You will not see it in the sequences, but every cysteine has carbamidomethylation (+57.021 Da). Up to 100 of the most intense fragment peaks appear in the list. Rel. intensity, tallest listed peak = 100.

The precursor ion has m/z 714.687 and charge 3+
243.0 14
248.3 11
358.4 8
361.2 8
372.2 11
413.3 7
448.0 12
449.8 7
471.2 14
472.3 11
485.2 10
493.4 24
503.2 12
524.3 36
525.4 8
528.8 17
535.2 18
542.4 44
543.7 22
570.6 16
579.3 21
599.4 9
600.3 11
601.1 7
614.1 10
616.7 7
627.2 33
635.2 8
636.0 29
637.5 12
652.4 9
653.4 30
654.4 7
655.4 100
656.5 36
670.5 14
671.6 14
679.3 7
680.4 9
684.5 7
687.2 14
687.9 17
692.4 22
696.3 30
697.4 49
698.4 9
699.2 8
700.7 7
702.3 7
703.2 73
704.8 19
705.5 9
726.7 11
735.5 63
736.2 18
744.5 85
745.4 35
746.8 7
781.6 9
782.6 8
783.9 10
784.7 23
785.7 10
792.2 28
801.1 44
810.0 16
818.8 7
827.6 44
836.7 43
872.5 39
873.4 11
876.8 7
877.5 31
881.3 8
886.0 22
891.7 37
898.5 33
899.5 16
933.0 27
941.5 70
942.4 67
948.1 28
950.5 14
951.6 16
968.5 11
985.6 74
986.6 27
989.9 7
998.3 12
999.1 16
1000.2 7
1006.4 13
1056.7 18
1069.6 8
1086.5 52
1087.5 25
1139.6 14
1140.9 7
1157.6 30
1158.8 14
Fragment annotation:
248.3 y2
361.2 y3
372.2 b3
449.8 y7++
471.2 b4
493.4 b9++ or y8++
524.3 y4
525.4 y4 isotope
528.8 b10++
542.4 b5
543.7 y9++
579.3 y10++ or b11++
636.0 y11++
653.4 y5
654.4 y5 isotope
655.4 b6
656.5 b6 isotope
684.5 a7
744.5 y13++
801.1 y14++
810.0 b15++
836.7 y15++
872.5 b8
873.4 b8 isotope
886.0 y16++
891.7 b16++
898.5 y7
899.5 y7 isotope
948.1 b17++
950.5 y17++
968.5 y8-NH3
985.6 y8 or b9
1086.5 y9
1087.5 y9 isotope
1139.6 b11-H2O or y10-H2O
1157.6 y10 or b11
Peptide call: LEEVALGCLATSNMEYLTK
ID confidence: near certain
Not ruled out: none
Intensity explained: 47%; From protein: PDZ domain-containing protein 8 (Pdzd8, B9EJ80); Residues: 729-747

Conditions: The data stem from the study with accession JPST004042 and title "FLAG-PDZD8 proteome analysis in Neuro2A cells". The biological source of the sample is Mus musculus. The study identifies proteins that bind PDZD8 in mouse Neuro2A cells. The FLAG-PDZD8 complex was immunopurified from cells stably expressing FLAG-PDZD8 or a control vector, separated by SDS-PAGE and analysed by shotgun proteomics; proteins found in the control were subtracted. Experimental condition: strain: Neuro2A; material: cells; extract: anti-FLAG immunoprecipitate, SDS-PAGE separated. Proteins were cut into peptides with trypsin. Acquisition instrument: LTQ Orbitrap. Fragment masses are of low resolution, good to about 0.5 m/z.